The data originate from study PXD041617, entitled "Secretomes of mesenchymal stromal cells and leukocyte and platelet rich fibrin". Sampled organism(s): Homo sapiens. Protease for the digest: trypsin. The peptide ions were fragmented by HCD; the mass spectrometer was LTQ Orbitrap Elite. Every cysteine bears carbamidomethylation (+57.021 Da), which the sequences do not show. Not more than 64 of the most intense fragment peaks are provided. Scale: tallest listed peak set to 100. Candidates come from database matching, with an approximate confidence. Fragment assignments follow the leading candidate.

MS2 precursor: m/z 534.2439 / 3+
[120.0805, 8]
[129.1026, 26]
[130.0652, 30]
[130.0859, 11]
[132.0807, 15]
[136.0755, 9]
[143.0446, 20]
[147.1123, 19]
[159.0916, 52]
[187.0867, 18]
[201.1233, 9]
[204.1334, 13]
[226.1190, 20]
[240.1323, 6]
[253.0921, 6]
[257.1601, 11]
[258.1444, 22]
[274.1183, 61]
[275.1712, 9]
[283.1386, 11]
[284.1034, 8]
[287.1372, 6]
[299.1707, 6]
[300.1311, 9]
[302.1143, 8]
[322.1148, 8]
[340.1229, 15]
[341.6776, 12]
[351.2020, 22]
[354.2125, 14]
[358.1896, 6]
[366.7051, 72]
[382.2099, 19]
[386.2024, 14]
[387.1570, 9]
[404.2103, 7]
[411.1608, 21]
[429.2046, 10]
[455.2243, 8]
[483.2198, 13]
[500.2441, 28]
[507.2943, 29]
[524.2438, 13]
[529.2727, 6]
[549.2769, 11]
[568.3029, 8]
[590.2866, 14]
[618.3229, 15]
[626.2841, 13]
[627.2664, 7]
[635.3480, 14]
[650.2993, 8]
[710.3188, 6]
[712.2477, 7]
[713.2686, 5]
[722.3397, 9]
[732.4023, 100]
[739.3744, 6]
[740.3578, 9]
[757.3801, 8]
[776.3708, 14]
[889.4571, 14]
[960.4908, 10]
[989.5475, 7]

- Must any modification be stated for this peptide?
  Modifications to report: none.

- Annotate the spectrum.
  147.11 is y_1 +K, 275.17 is y_2 +Q, 404.21 is y_3 +E, 590.29 is y_4 +W, 776.37 is y_5 +W, 889.46 is y_6 +I, 960.49 is y_7 +A, 549.28 is y_8++ +H, 650.30 is y_10++ +SD, 302.11 is b_2 +DW, 129.10 is y_1-H2O, 130.09 is y_1-NH3, 257.16 is y_2-H2O, 258.14 is y_2-NH3, 386.20 is y_3-H2O, 287.14 is y_4-NH3++, 284.10 is b_2-H2O, 274.12 is a_2, 322.11 is int. SDH-H2O, 340.12 is int. SDH, 411.16 is int. SDHA, 159.09 is immonium W

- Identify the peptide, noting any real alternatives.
  1. DWSDHAIWWEQK - 0.99

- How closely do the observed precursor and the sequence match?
  Calculated m/z: 534.2442; error: -0.5 ppm.

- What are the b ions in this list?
  b2.